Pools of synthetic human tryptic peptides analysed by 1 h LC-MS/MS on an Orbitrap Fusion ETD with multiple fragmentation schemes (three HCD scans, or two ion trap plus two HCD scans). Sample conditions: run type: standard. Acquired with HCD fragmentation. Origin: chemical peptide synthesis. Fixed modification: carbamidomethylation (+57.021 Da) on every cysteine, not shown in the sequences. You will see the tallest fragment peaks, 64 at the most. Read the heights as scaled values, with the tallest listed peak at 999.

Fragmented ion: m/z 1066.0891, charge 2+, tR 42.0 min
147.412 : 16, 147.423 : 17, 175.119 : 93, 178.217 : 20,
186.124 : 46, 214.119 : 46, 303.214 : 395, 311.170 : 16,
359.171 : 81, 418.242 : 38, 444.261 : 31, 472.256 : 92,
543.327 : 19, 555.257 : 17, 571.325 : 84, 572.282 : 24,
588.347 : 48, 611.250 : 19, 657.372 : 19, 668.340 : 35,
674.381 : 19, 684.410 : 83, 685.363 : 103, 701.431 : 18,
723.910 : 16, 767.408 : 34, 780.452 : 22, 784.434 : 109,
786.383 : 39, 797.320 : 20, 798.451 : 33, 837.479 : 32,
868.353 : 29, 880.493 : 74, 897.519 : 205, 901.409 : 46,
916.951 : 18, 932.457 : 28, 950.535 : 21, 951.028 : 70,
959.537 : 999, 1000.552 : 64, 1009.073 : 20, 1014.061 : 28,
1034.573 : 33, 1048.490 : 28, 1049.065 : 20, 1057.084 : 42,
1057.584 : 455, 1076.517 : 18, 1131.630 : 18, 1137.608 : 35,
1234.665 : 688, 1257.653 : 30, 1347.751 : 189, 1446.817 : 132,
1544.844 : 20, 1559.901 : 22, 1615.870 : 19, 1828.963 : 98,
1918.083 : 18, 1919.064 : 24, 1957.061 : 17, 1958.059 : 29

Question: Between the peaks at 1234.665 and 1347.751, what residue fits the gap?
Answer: Gap 113.086: leucine or isoleucine (L/I), residue mass 113.084.

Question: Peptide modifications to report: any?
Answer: No reportable modification.

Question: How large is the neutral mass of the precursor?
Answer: 2130.164 Da; that is (m/z − 1.00728) times 2.

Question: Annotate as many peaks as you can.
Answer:
ion	m/z
y1+	175.119
y2+	303.214
y3+	418.242
y5+	588.347
y6+	701.431
y9+	1000.552
y10+	1137.608
y11+	1234.665
y12+	1347.751
y12++	674.381
y13+	1446.817
y13++	723.910
y14+	1559.901
y14++	780.452
y15++	837.479
y17++	959.537
y18++	1009.073
b2+	214.119
b3+	311.170
b5+	572.282
b6+	685.363
b7+	784.434
b8+	897.519
b10+	1131.630
b17+	1828.963
b18+	1957.061
y5-NH3+	571.325
y6-NH3+	684.410
y17-H2O++	950.535
y17-NH3++	951.028
b5-NH3+	555.257
b6-NH3+	668.340
b7-NH3+	767.408
b8-NH3+	880.493
a2+	186.124
a6+	657.372
precursor-H2O++	1057.084
precursor-NH3++	1057.584
int PFN	359.171
int PFNI	472.256
b18+ iso1	1958.059

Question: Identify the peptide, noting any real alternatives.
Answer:
* NVPFNIVLPHGNQLGIDKR, 99%

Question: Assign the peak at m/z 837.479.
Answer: Peak m/z 837.479 -> y15++: the last 15 residues (NIVLPHGNQLGIDKR), charge 2+.